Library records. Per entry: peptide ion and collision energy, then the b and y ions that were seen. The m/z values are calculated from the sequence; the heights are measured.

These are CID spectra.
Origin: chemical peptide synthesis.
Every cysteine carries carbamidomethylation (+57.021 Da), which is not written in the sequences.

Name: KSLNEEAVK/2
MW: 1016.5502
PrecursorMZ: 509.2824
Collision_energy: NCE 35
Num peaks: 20
147.1128 4 y1
216.1343 6 b2
246.1812 4 y2
288.1554 2 y5^2
317.2183 9 y3
329.2183 1 b3
386.6954 5 b7^2
401.7189 2 y7^2
436.2296 4 b8^2
443.2613 2 b4
445.2349 11 y8^2
446.2609 15 y4
572.3038 5 b5
575.3035 7 y5
689.3464 17 y6
701.3464 10 b6
772.3835 11 b7
802.4305 24 y7
871.4520 43 b8
889.4625 100 y8

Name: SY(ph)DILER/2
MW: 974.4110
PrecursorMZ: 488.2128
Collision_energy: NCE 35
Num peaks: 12
175.1190 18 y1
304.1616 59 y2
331.0690 50 b2
417.2456 100 y3
444.6968 3 y6^2
446.0959 83 b3
530.3297 32 y4
559.1800 33 b4
645.3566 98 y5
672.2640 12 b5
801.3066 6 b6
888.3863 7 y6

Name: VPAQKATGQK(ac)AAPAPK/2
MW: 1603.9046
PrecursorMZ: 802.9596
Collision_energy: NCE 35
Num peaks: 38
244.1656 18 y2
268.1656 3 b3
315.2027 4 y3
396.2242 14 b4
412.2554 54 y4
426.7505 1 y8^2
455.2613 1 y9^2
483.2926 31 y5
505.7851 2 y10^2
524.3191 26 b5
526.2984 1 b10^2
541.3036 2 y11^2
554.3297 17 y6
595.3562 16 b6
597.3355 9 b12^2
605.3511 13 y12^2
645.8619 3 b13^2
669.3804 40 y13^2
681.3804 9 b14^2
696.4039 16 b7
704.8990 35 y14^2
724.4352 17 y7
729.9068 5 b15^2
753.4254 82 b8
852.4938 9 y8
881.4839 11 b9
909.5153 53 y9
1010.5629 69 y10
1051.5895 14 b10
1081.6000 100 y11
1122.6266 30 b11
1193.6637 78 b12
1209.6949 27 y12
1290.7164 4 b13
1337.7535 9 y13
1361.7535 36 b14
1408.7906 11 y14
1458.8064 3 b15